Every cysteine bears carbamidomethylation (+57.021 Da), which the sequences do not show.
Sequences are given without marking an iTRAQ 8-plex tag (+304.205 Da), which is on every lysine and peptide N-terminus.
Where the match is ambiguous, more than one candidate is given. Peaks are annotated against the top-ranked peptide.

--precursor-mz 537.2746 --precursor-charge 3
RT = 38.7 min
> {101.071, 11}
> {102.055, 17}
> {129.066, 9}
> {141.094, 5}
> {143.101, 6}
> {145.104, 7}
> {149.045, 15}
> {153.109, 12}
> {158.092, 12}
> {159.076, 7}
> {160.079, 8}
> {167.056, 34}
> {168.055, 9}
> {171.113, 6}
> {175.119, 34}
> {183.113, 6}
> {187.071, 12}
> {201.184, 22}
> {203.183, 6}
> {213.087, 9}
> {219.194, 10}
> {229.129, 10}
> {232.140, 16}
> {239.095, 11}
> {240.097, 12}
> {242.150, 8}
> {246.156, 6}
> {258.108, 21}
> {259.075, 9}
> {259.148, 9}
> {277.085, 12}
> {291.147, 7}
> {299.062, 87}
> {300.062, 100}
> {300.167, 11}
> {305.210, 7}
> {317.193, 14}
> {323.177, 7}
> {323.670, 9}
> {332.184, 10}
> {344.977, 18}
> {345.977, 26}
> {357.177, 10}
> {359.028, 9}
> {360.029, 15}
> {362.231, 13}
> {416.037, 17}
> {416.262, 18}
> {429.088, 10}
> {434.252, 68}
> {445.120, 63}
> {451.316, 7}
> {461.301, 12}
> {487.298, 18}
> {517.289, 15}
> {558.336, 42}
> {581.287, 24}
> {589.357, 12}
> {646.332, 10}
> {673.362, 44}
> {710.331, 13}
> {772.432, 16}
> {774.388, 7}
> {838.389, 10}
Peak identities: 175.119 = y1 +R, 246.156 = y2 +A, 317.193 = y3 +A, 416.262 = y4 +V, 487.298 = y5 +A, 558.336 = y6 +A, 673.362 = y7 +D, 772.432 = y8 +V, 434.252 = b1 +E, 581.287 = b2 +M(+15.99), 710.331 = b3 +E, 838.389 = b4 +Q, 158.092 = y1-NH3, 229.129 = y2-NH3, 300.167 = y3-NH3, 517.289 = b2-CH4SO, 646.332 = b3-CH4SO, 774.388 = b4-CH4SO, 242.150 = int(AAV), 258.108 = int(DAA), 357.177 = int(EQV), 101.071 = imm. Q, 102.055 = imm. E, 305.210 = intact tag
Leading candidate: EM(+15.99)EQVDAAVAAR (prob. 99%)
Chemical formula: C59[13C]7H112N19[15N]O24S
Mass error: -4.0 ppm
Explained intensity: 40%
Bonds covered: 11 of 11
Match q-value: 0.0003
Precursor neutral mass: 1608.802 Da
Residues the ladder does not order: none

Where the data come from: Biological source: Rattus rattus. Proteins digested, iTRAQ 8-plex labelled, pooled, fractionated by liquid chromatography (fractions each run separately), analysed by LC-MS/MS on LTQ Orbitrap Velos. Recorded for this sample: material: INS-1E insulinoma cells; strain: INS-1E. Enzymatic digestion was performed using trypsin. Instrument: LTQ Orbitrap Velos (fragmentation by HCD).